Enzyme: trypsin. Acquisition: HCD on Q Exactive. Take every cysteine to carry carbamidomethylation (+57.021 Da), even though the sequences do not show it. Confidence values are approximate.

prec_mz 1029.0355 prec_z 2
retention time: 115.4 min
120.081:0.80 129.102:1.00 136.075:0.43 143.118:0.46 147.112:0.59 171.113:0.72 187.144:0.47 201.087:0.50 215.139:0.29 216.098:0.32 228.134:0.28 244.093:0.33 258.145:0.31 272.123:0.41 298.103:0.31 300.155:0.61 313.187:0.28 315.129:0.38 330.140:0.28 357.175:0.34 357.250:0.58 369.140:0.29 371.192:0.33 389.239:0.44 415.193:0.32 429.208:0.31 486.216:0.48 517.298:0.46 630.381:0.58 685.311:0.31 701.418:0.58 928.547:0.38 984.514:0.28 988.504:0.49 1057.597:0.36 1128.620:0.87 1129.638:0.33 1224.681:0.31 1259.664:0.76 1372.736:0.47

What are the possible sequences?
VAEADAQLMAENIALQLEK
Posterior probability: 0.99
Close rivals: none close

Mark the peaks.
129.102,y1-18
143.118,a2
147.112,y1
171.113,b2
201.087,internal AE
216.098,internal EN-28
228.134,internal NI
244.093,internal EN
258.145,y2-18
272.123,internal AEA
300.155,b3
313.187,internal AQL
315.129,internal DAQ
357.175,internal ENI
371.192,b4
389.239,y3
486.216,b5
517.298,y4
630.381,y5
685.311,b7
701.418,y6
928.547,y8
1057.597,y9
1128.620,y10
1259.664,y11
1372.736,y12

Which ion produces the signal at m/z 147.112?
m/z 147.112 is identified as y1, representing the last residue (K), charge 1+.

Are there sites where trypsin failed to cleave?
No missed sites.

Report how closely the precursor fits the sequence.
Theoretical m/z 1029.0328; mass error +2.6 ppm.